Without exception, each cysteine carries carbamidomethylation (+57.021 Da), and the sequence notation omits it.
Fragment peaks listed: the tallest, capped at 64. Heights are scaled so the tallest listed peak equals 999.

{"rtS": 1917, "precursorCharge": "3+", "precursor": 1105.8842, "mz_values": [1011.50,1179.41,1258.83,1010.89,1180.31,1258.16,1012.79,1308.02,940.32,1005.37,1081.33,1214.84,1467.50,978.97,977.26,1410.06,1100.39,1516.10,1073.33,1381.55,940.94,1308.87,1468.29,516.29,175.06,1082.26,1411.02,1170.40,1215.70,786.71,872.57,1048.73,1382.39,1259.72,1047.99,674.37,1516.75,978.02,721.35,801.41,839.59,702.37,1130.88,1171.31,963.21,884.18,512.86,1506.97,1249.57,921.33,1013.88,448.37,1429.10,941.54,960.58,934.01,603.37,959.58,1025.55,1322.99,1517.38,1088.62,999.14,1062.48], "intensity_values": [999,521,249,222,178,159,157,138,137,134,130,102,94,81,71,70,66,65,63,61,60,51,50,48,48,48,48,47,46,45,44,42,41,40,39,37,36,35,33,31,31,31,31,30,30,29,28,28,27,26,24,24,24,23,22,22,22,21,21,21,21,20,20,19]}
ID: VGEPN[Deamidated]GFVSAPVHASVSGTVVAVEERPHASGDR
Reliability: 0.80
Fragment ions: 1179.41 = y23^2; 1010.89 = y30^3; 1258.16 = y25^2; 1012.79 = y20^2; 1308.02 = y26^2; 940.32 = y28^3; 1081.33 = y21^2; 1214.84 = y24^2; 1467.50 = y29^2; 978.97 = y29^3; 977.26 = y19^2; 1410.06 = y28^2; 1516.10 = y30^2; 1381.55 = y27^2; 175.06 = y1; 801.41 = b8; 702.37 = b7; 1130.88 = y22^2; 884.18 = y17^2; 512.86 = y9^2; 448.37 = y8^2; 959.58 = b10

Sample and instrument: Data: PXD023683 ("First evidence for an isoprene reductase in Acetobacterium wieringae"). Experimental condition: organism: enrichment culture (Acetobacterium wieringae and Comamonas sp.); material: cells; medium: H2/bicarbonate minimal medium; treatment: isoprene; time: 10 days. Digestion enzyme: trypsin. Which instrument and fragmentation? Orbitrap Fusion Lumos and HCD. The fragment scans are low resolution (about ±0.5 m/z).